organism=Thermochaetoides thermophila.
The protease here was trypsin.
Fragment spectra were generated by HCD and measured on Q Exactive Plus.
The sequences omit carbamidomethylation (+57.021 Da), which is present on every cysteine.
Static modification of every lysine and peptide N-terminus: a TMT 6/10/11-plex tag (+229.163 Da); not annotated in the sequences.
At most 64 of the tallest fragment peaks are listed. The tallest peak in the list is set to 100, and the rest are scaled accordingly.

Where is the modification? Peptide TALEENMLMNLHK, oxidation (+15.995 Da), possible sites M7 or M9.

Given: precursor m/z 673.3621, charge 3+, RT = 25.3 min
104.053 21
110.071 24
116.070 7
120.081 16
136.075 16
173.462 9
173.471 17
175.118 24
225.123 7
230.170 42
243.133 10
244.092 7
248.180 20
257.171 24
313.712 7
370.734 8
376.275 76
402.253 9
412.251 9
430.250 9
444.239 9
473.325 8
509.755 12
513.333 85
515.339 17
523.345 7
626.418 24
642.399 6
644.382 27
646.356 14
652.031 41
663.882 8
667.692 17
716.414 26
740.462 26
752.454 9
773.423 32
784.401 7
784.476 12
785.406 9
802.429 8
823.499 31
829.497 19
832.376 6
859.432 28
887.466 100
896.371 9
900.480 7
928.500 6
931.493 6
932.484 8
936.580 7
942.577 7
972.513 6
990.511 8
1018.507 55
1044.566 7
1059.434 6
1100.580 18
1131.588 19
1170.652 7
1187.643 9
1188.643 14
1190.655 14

On the basis of b(7) at 1018.507 and b(8) at 1131.588, the site that fits is M9, not M7. The peptide is TALEENMLM(ox)NLHK, with the modification on M9.

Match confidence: 99%
Peak identities: Imm-M at 104.053; Imm-H at 110.071; LE-H2O internal at 225.123; cleaved tag at 230.170; LE internal at 243.133; EN internal at 244.092; y(2)(2+) at 257.171; y(3)(2+) at 313.712; y(4)(2+) at 370.734; y(1) at 376.275; b(2) at 402.253; y(2) at 513.333; b(3) at 515.339; y(3) at 626.418; b(4) at 644.382; p-CH4SO(3+) at 652.031; p-NH3(3+) at 667.692; y(4) at 740.462; b(5) at 773.423; y(5)-CH4SO at 823.499; b(6) at 887.466; y(6)-CH4SO at 936.580; a(7) at 990.511; b(7) at 1018.507; b(8) at 1131.588